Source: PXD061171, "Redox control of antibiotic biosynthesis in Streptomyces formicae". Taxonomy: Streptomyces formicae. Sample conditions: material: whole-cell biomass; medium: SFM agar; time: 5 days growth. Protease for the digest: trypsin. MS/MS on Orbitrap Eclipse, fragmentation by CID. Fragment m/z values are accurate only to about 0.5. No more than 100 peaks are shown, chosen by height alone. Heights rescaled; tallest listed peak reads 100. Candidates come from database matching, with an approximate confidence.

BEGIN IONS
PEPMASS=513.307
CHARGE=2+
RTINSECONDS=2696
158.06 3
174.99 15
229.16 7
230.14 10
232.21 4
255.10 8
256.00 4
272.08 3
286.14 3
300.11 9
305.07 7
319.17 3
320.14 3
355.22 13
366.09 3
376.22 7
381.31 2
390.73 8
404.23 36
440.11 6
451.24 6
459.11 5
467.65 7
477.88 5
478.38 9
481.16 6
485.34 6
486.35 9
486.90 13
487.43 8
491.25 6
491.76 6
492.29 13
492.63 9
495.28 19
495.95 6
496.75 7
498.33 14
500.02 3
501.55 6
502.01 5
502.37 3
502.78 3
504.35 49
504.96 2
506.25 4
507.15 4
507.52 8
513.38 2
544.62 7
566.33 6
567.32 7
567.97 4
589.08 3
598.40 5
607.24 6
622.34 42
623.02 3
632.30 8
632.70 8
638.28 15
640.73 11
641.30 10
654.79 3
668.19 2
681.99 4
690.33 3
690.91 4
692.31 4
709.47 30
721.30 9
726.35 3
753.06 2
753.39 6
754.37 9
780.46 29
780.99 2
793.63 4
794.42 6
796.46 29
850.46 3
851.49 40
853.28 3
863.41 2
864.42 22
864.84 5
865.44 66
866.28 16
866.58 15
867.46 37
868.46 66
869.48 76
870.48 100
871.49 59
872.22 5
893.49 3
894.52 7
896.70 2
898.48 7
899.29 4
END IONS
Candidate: [TMTpro]-VYAAAAR, probability 0.95
Modified residues: a TMTpro tag on the N-terminus
Theoretical neutral mass: 1024.5990 Da
Share of listed intensity explained: 25%
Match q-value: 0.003
Protein match: Probable succinyl-diaminopimelate desuccinylase (KY5_0940c, A0A291Q371)
Species: Streptomyces formicae
Observed mass: 1024.599 Da
Fragment matches:
- 504.35: parent-H2O^2+
- 622.34: y6
- 851.49: b6
- 404.23: b1
- 709.47: b4
- 780.46: b5
- 174.99: y1
- 638.28: b3
- 230.14: y5^2+
- 300.11: y3-NH3
- 567.32: b2
- 229.16: y2-NH3
- 376.22: a1
- 158.06: y1-NH3